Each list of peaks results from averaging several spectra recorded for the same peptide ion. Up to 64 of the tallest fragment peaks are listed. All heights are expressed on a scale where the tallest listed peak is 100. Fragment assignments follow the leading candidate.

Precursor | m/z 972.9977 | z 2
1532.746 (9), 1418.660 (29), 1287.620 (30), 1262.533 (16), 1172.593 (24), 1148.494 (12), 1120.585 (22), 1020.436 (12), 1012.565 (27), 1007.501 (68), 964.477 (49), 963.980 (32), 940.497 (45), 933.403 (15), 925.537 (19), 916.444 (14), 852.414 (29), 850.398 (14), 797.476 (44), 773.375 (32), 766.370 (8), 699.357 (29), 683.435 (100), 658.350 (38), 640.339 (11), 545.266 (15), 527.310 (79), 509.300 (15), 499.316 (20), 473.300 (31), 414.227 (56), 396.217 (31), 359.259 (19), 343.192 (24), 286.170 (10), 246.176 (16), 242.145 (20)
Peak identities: y6 683.44 | b5 527.31 | b4 414.23 | p-NH3^2+ 964.48 | y7 797.48 | b6 658.35 | b7 773.38 | p-H2O^2+ 963.98 | y4 473.30 | b4-H2O 396.22 | y11 1287.62 | y12 1418.66 | y15^2+ 852.41 | y9 1012.57 | b3 343.19 | y10 1172.59 | a5 499.32 | b2 242.15 | y8 925.54 | y3 359.26 | b11 1262.53 | y2 246.18 | b5-H2O 509.30 | b8 933.40 | y16^2+ 916.44 | b9 1020.44 | b10 1148.49 | b6-H2O 640.34 | internal-TAI 286.17 | y13^2+ 766.37
Peptide: IQTAIMDC(+57.02)SQNPLNIVK 99%
Molecular formula: C82H141N23O27S2; Theoretical neutral mass: 1943.9809 Da; Share of listed intensity explained: 81%; Bonds covered: 14 of 16

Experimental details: The sample analysed here came from Zea mays. MS/MS fragmentation: CID.